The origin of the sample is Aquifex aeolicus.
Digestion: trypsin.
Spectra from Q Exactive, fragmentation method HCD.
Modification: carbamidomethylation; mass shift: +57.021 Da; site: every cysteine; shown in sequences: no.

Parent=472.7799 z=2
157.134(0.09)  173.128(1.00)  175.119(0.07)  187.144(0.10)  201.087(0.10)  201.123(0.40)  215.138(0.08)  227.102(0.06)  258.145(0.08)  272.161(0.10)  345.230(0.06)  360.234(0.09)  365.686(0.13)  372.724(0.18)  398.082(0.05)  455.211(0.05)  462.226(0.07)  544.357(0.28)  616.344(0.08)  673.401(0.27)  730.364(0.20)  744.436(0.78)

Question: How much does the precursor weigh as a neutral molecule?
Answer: (m/z − 1.00728) × 2 = 943.545 Da.

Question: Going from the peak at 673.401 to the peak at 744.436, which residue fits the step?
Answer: Subtraction gives 71.035, which matches the residue mass of alanine (A) (71.037).

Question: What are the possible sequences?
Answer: SIAEALGRK, probability 0.99

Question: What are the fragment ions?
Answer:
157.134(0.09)[unassigned]  173.128(1.00)[a2]  175.119(0.07)[unassigned]  187.144(0.10)[unassigned]  201.087(0.10)[int(AE)]  201.123(0.40)[b2]  215.138(0.08)[unassigned]  227.102(0.06)[unassigned]  258.145(0.08)[unassigned]  272.161(0.10)[b3]  345.230(0.06)[unassigned]  360.234(0.09)[y3]  365.686(0.13)[unassigned]  372.724(0.18)[y7^2+]  398.082(0.05)[unassigned]  455.211(0.05)[unassigned]  462.226(0.07)[unassigned]  544.357(0.28)[y5]  616.344(0.08)[unassigned]  673.401(0.27)[y6]  730.364(0.20)[unassigned]  744.436(0.78)[y7]